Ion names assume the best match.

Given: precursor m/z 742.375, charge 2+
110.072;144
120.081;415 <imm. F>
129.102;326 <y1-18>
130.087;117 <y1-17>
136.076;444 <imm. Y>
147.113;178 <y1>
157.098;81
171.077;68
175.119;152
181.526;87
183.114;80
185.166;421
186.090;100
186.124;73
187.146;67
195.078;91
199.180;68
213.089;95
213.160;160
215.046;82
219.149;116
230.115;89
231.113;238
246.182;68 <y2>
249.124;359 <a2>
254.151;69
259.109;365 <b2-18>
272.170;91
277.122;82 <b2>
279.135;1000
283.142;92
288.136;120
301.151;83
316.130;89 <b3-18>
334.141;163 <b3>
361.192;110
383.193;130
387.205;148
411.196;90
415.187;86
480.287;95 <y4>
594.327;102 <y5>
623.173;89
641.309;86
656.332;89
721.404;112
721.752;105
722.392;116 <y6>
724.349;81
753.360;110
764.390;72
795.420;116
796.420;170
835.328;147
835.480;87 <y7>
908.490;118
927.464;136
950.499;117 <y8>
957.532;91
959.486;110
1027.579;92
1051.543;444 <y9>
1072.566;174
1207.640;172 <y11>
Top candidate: EFGVTDIQNYAVK
Confidence: confident
PTMs: none
Molecular formula: C67H102N16O22
Calculated mass: 1482.7355 Da
Share of listed intensity explained: 38%
Bonds covered: 10 of 12
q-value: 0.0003
From protein: Hsc70Cb, isoform G (Hsp110, M9MSL3)
Species: Drosophila melanogaster

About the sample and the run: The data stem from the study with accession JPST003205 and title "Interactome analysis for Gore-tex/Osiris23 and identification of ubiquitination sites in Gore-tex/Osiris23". Taxon: Drosophila melanogaster. Sample details: strain: Schneider 2 (S2) cells; material: cultured cells; medium: Sf-900II serum-free medium. The protease here was trypsin.